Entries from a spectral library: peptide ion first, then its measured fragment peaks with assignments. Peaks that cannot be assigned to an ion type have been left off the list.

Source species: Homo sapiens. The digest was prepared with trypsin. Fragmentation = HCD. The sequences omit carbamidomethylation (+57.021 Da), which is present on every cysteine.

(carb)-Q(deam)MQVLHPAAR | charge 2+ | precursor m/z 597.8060
<pre>
<p m="175.119" h="17"/> "y_1"
<p m="240.134" h="6"/> "int(PAA)"
<p m="246.156" h="4"/> "y_2"
<p m="251.151" h="3"/> "int(LH)"
<p m="276.101" h="4"/> "a_2"
<p m="276.156" h="6"/> "y_5^2"
<p m="286.086" h="4"/> "b_2-H2O"
<p m="287.070" h="6"/> "b_2-NH3"
<p m="304.096" h="29"/> "b_2"
<p m="317.193" h="5"/> "y_3"
<p m="397.220" h="10"/> "y_4-NH3"
<p m="414.144" h="15"/> "b_3-H2O"
<p m="414.246" h="100"/> "y_4"
<p m="415.128" h="6"/> "b_3-NH3"
<p m="432.154" h="23"/> "b_3"
<p m="437.748" h="3"/> "y_8-NH3^2"
<p m="503.228" h="6"/> "a_4"
<p m="513.212" h="4"/> "b_4-H2O"
<p m="531.223" h="20"/> "b_4"
<p m="551.305" h="57"/> "y_5"
<p m="647.363" h="3"/> "y_6-NH3"
<p m="664.389" h="73"/> "y_6"
<p m="753.373" h="3"/> "a_6"
<p m="763.457" h="34"/> "y_7"
<p m="781.368" h="4"/> "b_6"
<p m="874.489" h="8"/> "y_8-NH3"
<p m="891.515" h="27"/> "y_8"
</pre>
Estimated confidence: 0.99